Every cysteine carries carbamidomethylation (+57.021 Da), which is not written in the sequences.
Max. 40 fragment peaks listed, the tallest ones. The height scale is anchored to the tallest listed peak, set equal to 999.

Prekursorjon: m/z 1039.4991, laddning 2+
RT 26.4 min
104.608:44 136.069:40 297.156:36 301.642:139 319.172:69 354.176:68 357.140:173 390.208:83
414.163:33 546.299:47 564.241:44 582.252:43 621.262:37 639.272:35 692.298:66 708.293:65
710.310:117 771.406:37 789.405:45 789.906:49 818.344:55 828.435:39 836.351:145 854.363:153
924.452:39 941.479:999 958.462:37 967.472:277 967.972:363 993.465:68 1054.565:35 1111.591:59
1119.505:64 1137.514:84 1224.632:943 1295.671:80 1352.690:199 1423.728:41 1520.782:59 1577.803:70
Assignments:
297.156	internal PAGA
319.172	y3
357.140	internal PGSD
390.208	y4
414.163	internal PGSDG
546.299	y6
708.293	b9-H2O
771.406	y8
789.405	y18²⁺
789.906	y18²⁺+i
828.435	y9
836.351	b11-H2O
854.363	b11
924.452	y10-NH3
941.479	y10
958.462	y22-H2O²⁺
967.472	y22²⁺
967.972	y22²⁺+i
1054.565	y11
1111.591	y12
1119.505	b14-H2O
1137.514	b14
1224.632	y13
1295.671	y14
1352.690	y15
1423.728	y16
1520.782	y17
1577.803	y18
Putative IDs:
#1 GSPGSDGPAGAP(+15.99)GIP(+15.99)GPQGVAGSR | 0.90
PTMs: oxidation on P12 and oxidation on P15 | Calculated monoisotopic mass: 2076.9825 Da | Precursor error: +0.6 ppm | Explained intensity: 85% | Order taken from the database: G1-S2, P3-D6, P17-Q18, G19-V20, G22-R24

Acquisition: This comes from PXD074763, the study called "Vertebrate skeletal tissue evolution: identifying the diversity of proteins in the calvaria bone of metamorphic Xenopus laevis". This one is from Xenopus laevis. Sample conditions: material: calvaria bone (frontoparietal); time: stage NF60 (metamorphic tadpole). Protease for the digest: trypsin. Recorded with HCD fragmentation (instrument: Q Exactive HF-X).